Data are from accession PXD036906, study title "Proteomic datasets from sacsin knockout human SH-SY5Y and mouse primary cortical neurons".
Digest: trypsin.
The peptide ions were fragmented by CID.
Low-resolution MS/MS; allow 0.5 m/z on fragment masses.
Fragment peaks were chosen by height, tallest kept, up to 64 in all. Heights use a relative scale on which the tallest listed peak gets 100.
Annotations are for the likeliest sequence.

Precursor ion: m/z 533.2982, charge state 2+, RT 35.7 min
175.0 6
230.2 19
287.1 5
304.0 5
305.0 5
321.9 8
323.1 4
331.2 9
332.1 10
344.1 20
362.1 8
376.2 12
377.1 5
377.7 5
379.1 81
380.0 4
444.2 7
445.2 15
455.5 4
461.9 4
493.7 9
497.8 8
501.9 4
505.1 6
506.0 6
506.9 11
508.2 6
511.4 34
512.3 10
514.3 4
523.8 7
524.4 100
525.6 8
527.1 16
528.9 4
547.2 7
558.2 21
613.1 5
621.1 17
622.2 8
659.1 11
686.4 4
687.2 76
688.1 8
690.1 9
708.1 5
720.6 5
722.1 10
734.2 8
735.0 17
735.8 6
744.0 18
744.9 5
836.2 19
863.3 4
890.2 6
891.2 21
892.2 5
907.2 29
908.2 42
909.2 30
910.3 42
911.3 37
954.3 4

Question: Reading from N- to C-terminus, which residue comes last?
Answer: Residue: arginine (R).

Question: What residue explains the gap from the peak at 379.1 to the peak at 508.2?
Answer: The difference is 129.1, which corresponds to glutamate (E), residue mass 129.0.

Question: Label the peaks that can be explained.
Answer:
y1	175.0
y2	321.9
y3	379.1
y4	508.2
y5	621.1
y6	722.1
b1	344.1
b2	445.2
b3	558.2
b4	687.2
b6	891.2
y2-H2O	304.0
y2-NH3	305.0
a6	863.3
y3-NH3 or y6²⁺	362.1
precursor-H2O²⁺	524.4
y3+i	380.0
y5+i	622.2
b4+i	688.1
b6+i	892.2

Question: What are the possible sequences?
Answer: [+229.1629]-NTLEGFR
Probability: 99%

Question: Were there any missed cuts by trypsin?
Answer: Missed cleavages: none.

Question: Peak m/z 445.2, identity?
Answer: The signal at m/z 445.2 corresponds to b2, namely the first 2 residues (NT), charge 1+.

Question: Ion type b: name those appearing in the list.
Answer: b1, b2, b3, b4 and b6.

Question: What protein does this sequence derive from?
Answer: [F-actin]-monooxygenase MICAL2 (Mical2, Q8BML1), residues 227 to 233 (shared; other genes: 1).